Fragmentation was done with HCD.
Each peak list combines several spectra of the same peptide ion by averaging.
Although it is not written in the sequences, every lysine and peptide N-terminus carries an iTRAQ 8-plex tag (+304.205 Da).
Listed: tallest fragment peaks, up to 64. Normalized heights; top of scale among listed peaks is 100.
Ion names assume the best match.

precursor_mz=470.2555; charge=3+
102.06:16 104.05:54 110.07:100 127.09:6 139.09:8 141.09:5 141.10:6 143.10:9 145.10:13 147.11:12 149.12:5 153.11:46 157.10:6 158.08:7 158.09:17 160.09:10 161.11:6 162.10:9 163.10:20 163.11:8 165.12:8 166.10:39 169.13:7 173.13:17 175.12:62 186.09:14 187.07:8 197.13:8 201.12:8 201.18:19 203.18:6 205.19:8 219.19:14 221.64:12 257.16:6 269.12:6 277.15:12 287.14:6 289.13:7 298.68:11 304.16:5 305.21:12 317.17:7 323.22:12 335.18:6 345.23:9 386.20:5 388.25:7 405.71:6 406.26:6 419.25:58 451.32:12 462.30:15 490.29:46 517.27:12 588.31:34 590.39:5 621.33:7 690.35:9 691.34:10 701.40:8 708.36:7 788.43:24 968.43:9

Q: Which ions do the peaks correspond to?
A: 102.06 [immonium E] | 104.05 [immonium M] | 158.09 [y1-NH3] | 175.12 [y1] | 287.14 [y2-NH3] | 304.16 [y2] | 305.21 [whole tag] | 386.20 [y3-NH3] | 419.25 [b1] | 462.30 [a2] | 490.29 [b2] | 517.27 [y4] | 588.31 [y5] | 621.33 [b3] | 690.35 [b4-H2O] | 691.34 [b4-NH3] | 701.40 [y6] | 708.36 [b4] | 788.43 [y7]

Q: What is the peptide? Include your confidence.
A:
  NAMSIANVER	0.99

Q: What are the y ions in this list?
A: y1, y2, y4, y5, y6 and y7.

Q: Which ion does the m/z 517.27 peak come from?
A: m/z 517.27, ion y4, the last 4 residues (NVER), charge 1+.

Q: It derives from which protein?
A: Tellurite methyltransferase (tehB, P25397), residues 61 to 70.

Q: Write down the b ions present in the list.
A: b1, b2, b3 and b4.